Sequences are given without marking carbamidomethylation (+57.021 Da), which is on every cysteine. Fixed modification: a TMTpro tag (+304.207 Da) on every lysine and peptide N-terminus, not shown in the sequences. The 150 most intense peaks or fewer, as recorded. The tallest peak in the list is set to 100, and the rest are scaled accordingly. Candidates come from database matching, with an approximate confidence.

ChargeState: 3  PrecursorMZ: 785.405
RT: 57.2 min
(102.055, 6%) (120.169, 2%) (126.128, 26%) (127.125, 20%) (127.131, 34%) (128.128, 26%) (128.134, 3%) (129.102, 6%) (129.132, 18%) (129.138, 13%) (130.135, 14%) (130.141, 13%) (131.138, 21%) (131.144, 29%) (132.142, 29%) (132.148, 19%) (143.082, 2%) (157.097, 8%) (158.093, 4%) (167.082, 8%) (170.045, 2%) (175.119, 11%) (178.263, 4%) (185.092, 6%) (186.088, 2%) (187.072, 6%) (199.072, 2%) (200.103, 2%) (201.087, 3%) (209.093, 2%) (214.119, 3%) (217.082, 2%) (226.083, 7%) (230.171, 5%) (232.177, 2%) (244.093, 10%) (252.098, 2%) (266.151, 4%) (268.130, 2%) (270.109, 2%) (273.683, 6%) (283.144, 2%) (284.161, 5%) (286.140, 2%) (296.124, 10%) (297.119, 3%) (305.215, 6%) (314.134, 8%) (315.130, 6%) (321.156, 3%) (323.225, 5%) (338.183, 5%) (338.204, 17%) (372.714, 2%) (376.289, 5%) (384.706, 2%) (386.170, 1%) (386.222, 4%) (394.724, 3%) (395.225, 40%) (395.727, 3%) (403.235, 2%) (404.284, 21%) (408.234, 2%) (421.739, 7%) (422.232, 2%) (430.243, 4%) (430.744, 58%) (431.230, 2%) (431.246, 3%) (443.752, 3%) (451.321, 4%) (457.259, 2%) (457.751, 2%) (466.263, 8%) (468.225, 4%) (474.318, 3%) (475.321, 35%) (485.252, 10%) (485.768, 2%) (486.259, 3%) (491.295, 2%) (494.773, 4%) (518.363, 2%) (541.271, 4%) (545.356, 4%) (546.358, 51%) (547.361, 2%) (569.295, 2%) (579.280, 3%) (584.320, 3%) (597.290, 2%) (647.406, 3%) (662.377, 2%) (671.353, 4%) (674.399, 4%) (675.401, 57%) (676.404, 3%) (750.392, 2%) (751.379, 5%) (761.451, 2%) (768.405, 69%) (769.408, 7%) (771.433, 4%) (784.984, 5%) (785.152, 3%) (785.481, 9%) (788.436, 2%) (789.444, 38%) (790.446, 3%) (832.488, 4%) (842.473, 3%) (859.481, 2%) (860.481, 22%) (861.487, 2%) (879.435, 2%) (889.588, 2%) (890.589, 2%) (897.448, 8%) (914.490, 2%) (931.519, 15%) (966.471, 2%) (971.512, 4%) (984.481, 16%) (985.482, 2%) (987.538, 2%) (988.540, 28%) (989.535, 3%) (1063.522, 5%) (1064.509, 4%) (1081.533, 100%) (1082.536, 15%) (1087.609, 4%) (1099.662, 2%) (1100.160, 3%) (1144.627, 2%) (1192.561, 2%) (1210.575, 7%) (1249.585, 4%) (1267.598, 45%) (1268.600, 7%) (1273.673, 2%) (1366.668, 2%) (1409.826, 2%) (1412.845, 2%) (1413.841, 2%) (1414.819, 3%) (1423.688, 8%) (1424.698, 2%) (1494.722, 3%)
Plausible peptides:
- VAAENAAGVGEPSEPSVFYR [99%]
Elemental formula: C98[13C]7H161N25[15N]2O34 | Intensity explained: 80% | Bond coverage: 19 of 19 | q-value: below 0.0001 | From protein: Titin (Ttn, A2ASS6) | Taxon: Mus musculus | Residues the ladder does not order: none
Peaks accounted for: 102.055 imm E, 126.128 tag reporter, 127.125 tag reporter, 127.131 tag reporter, 128.128 tag reporter, 128.134 tag reporter, 129.102 int(GV-CO), 129.132 tag reporter, 129.138 tag reporter, 130.135 tag reporter, 130.141 tag reporter, 131.138 tag reporter, 131.144 tag reporter, 132.142 tag reporter, 132.148 tag reporter, 143.082 int(AA), 157.097 int(GV), 158.093 y1-NH3, 167.082 int(PS-H2O), 175.119 y1, 185.092 int(PS), 186.088 int(NA), 187.072 int(GE), 199.072 int(SE-H2O), 200.103 int(AAG), 201.087 int(AE), 214.119 int(GVG), 217.082 int(SE), 226.083 int(EN-H2O), 244.093 int(EN), 266.151 int(PSV-H2O), 268.130 int(VGE-H2O), 284.161 int(PSV), 286.140 int(VGE), 296.124 int(EPS-H2O), 297.119 int(AEN-H2O), 305.215 intact tag, 314.134 int(EPS), 315.130 int(AEN), 321.156 y2-NH3, 338.183 y2, 376.289 a1, 384.706 y6++, 386.170 int(AAEN), 404.284 b1, 431.230 int(PSVF), 468.225 y3-NH3, 475.321 b2, 485.252 y3, 486.259 y3 isotope, 518.363 a3, 541.271 y9++, 546.358 b3, 547.361 b3 isotope, 584.320 y4, 597.290 int(PSEPSV), 647.406 a4, 671.353 y5, 675.401 b4, 676.404 b4 isotope, 750.392 y6-H2O, 751.379 y6-NH3, 761.451 a5, 768.405 y6, 769.408 y6 isotope, 771.433 b5-H2O, 789.444 b5, 790.446 b5 isotope, 832.488 a6, 842.473 b6-H2O, 860.481 b6, 861.487 b6 isotope, 879.435 y7-H2O, 897.448 y7, 914.490 b7-NH3, 931.519 b7, 966.471 y8-H2O, 971.512 b8-NH3, 984.481 y8, 985.482 y8 isotope, 988.540 b8, 989.535 b8 isotope, 1063.522 y9-H2O, 1064.509 y9-NH3, 1081.533 y9, 1082.536 y9 isotope, 1087.609 b9, 1144.627 b10, 1192.561 y10-H2O, 1210.575 y10, 1249.585 y11-H2O, 1267.598 y11, 1268.600 y11 isotope, 1273.673 b11, 1366.668 y12, 1423.688 y13, 1424.698 y13 isotope, 1494.722 y14

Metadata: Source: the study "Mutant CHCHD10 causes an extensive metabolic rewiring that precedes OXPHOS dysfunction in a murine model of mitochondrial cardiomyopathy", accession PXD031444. Source species: Mus musculus. Sample details: material: heart. Digest: trypsin. Instrument and fragmentation method: Orbitrap Fusion Lumos, HCD.